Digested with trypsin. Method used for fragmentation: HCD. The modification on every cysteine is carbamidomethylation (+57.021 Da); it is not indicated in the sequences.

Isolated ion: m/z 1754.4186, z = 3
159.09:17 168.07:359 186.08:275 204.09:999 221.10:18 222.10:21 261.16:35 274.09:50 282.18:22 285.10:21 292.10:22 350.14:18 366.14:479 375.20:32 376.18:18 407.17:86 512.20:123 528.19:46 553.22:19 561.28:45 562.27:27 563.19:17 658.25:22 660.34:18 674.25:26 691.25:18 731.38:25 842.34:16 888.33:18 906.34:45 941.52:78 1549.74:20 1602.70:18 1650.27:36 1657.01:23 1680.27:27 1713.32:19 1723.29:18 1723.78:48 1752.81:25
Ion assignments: nothing assigned
Assignment: no reliable match
Precursor neutral mass: 5260.234 Da